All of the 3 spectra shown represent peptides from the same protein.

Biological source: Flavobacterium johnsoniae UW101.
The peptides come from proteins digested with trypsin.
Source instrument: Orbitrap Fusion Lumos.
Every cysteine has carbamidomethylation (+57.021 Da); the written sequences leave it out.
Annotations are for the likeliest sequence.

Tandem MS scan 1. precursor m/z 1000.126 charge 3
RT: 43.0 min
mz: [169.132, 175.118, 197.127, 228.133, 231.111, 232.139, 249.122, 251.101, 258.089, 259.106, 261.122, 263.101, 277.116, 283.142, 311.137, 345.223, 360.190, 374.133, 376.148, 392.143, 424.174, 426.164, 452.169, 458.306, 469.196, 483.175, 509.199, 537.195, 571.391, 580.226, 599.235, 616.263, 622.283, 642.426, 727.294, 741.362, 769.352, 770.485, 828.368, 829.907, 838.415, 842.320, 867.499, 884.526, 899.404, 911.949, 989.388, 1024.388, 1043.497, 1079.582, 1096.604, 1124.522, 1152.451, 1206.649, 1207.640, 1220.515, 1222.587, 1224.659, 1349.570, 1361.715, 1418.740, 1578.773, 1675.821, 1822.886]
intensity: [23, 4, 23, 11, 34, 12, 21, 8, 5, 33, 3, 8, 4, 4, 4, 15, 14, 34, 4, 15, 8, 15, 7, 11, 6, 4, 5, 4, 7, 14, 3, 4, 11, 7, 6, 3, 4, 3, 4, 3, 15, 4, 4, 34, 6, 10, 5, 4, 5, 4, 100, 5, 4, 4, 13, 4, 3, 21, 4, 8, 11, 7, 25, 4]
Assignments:
ion	m/z
y1 +R	175.118
y2 +G	232.139
y3 +L	345.223
y4 +I	458.306
y5 +L	571.391
y6 +A	642.426
y7 +Q	770.485
y8 +N	884.526
y10 +PD	1096.604
y11 +Q	1224.659
y12 +H	1361.715
y13 +G	1418.740
y14 +C	1578.773
y15 +P	1675.821
y15 2+	838.415
y16 +F	1822.886
y16 2+	911.949
y19 2+ +YFD	1124.522
y21 2+ +PV	1222.587
b2 +EF	277.116
b3 +D	392.143
y8-NH3	867.499
y10-NH3	1079.582
y11-H2O	1206.649
y11-NH3	1207.640
y15-NH3 2+	829.907
b2-H2O	259.106
b3-H2O	374.133
b4-H2O	537.195
a2	249.122
internal PV-CO	169.132
internal PV	197.127
internal PC	258.089
internal YP	261.122
internal FD	263.101
internal YF-CO	283.142
internal YF	311.137
internal YPV	360.190
internal DYP	376.148
internal FDY	426.164
internal PCGH	452.169
internal CGHQ	483.175
internal PCGHQ	580.226
internal PVYFD	622.283
internal PVYFDF	769.352
Candidates, best first:
#1 EFDYPVYFDFPCGHQPDNQALILGR, probability 99%

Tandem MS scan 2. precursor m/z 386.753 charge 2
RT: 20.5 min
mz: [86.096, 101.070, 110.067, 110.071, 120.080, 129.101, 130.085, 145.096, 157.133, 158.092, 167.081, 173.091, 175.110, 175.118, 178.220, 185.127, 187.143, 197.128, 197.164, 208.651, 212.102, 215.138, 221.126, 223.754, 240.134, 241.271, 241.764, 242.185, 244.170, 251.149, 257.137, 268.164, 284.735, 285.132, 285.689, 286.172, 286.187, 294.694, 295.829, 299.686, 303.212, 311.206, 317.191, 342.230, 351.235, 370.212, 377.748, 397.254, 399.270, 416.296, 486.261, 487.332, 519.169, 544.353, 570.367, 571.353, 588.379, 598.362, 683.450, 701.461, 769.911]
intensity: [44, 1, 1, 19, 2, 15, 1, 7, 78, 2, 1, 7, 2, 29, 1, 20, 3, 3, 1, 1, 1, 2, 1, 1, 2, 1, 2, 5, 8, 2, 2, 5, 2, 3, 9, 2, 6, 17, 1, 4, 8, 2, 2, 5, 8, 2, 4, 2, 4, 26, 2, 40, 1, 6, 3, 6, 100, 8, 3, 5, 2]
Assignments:
ion	m/z
y1 +R	175.118
y2 +K	303.212
y3 +L	416.296
y4 +A	487.332
y4 2+	244.170
y5 +T	588.379
y5 2+	294.694
y6 +L	701.461
y6 2+	351.235
b2 +AL	185.127
b3 +T	286.172
y1-NH3	158.092
y2-NH3	286.187
y3-NH3	399.270
y5-H2O	570.367
y5-NH3	571.353
y5-H2O 2+	285.689
y6-H2O	683.450
y6-H2O 2+	342.230
b3-H2O	268.164
a2	157.133
precursor-H2O 2+	377.748
internal TA-CO	145.096
internal TA	173.091
internal LT-CO	187.143
internal LT-H2O	197.128
internal LT	215.138
internal LK	242.185
immonium L/I	86.096
Candidates, best first:
#1 ALTALKR, probability 99%

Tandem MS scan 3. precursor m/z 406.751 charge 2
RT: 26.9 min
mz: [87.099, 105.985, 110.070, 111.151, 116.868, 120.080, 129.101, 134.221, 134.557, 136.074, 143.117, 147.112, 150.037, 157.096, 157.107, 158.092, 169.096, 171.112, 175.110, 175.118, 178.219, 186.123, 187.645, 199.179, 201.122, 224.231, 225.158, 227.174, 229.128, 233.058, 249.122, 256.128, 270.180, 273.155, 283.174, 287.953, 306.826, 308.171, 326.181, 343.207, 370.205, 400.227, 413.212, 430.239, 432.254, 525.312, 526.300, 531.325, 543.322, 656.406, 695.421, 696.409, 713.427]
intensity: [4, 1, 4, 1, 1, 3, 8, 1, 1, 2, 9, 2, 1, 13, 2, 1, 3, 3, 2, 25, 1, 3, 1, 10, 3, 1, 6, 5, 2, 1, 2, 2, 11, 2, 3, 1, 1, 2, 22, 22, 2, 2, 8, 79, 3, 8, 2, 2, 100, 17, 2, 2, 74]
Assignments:
ion	m/z
y1 +R	175.118
y3 +PA	343.207
y4 +S	430.239
y5 +L	543.322
y6 +I	656.406
y7 +G	713.427
b2 +VG	157.096
b3 +I	270.180
y1-H2O	157.107
y1-NH3	158.092
y2-NH3	229.128
y3-NH3	326.181
y4-NH3	413.212
y5-H2O	525.312
y5-NH3	526.300
y7-H2O	695.421
a2	129.101
internal GI-CO	143.117
internal PA	169.096
internal GI	171.112
internal IL-CO	199.179
internal LS	201.122
internal IL	227.174
internal SPA	256.128
Candidates, best first:
#1 VGILSPAR, probability 99%

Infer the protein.
Peptidase family S66 (Fjoh_4459, A5FBG4).

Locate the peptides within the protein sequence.
VGILSPAR (13-20), ALTALKR (215-221), EFDYPVYFDFPCGHQPDNQALILGR (260-284).

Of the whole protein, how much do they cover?
40/301 residues (13%).